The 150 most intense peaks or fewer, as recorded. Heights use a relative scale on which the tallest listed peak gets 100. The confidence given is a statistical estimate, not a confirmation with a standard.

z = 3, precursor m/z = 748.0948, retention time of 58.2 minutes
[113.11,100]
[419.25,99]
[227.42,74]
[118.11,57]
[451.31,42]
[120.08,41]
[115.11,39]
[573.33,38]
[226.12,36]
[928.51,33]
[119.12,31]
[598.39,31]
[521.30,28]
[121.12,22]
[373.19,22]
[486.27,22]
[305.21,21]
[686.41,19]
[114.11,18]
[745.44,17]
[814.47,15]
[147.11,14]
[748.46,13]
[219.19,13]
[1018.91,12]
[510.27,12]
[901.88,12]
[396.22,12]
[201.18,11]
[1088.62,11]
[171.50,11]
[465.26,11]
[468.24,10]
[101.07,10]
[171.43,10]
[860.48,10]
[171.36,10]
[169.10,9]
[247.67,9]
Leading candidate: [+304.2054]-NPGLQNLLLDDFFK[+304.2054]
Match confidence: confident
Other possibilities: n/a
PTMs: an iTRAQ 8-plex tag on the N-terminus and an iTRAQ 8-plex tag on K14
Theoretical neutral mass: 2241.2619 Da
Matched intensity: 60%
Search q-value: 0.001
Ions assigned: 113.11 = reporter ion, 419.25 = b1+, 118.11 = reporter ion, 451.31 = y1+, 115.11 = reporter ion, 573.33 = b3+, 928.51 = b6+, 119.12 = reporter ion, 598.39 = y2+, 121.12 = reporter ion, 686.41 = b4+, 114.11 = reporter ion, 745.44 = y3+, 814.47 = b5+, 510.27 = int PGLQN, 396.22 = int PGLQ, 101.07 = Q immonium, 860.48 = y4+

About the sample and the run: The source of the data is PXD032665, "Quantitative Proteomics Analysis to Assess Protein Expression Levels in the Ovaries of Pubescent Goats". The sample was obtained from Capra hircus. The sample: strain: Anhui white goat; material: ovary; itraq mix: prepubertal and pubertal ovaries. Proteins were digested with trypsin. MS used: Q Exactive HF.